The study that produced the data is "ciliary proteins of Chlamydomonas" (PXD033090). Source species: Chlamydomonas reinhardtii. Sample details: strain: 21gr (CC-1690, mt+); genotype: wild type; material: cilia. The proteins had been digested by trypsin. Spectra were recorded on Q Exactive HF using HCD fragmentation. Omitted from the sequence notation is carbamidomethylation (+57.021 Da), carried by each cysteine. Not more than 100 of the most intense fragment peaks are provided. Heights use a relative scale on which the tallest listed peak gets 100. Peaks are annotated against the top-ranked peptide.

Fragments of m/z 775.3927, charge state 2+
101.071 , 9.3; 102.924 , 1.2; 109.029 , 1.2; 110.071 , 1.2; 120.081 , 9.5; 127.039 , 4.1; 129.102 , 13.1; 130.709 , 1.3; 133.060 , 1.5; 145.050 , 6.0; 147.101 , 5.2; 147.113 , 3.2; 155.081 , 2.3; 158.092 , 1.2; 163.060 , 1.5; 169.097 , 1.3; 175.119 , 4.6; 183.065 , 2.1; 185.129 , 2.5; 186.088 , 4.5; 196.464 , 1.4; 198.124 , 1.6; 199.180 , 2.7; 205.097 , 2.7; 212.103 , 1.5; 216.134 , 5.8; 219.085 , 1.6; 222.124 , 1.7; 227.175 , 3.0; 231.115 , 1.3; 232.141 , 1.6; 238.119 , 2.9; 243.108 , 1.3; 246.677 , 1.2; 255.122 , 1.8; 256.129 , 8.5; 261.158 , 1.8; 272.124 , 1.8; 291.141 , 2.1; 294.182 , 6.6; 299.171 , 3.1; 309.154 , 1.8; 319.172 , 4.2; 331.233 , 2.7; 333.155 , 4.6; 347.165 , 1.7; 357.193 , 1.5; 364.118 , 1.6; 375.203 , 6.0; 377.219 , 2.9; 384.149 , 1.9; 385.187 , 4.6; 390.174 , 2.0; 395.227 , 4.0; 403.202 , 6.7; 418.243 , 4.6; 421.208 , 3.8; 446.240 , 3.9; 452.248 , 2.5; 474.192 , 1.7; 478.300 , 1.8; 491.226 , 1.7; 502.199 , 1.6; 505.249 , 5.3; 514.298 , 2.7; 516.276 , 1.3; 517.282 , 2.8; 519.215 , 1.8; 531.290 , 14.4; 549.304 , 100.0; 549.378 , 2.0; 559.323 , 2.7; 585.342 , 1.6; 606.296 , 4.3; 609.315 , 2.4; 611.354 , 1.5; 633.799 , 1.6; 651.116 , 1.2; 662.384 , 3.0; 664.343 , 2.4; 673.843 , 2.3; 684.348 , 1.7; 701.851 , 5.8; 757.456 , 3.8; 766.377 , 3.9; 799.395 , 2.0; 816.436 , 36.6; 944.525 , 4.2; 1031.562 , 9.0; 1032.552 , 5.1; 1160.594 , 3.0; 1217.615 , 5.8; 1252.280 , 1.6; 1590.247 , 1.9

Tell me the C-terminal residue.
Arginine [R].

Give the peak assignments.
y1 175.119; y2 232.141; y3 319.172; y4 505.249; y5 606.296; y7 816.436; y8 944.525; y9 1031.562; y9^2 516.276; y10 1160.594; y11 1217.615; y11^2 609.315; y13^2 701.851; b2 205.097; b3 333.155; b4 390.174; b5 519.215; y1-NH3 158.092; y7-NH3 799.395; y12-H2O^2 664.343; b5-NH3 502.199; a5 491.226; p-H2O^2 766.377; internal-GQG 243.108; imm(Q) 101.071; imm(F) 120.081

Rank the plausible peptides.
#1 FGQGESKPITWSGR: 0.99

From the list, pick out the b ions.
b2, b3, b4 and b5.

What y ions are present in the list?
y1, y2, y3, y4, y5, y7, y8, y9, y10, y11 and y13.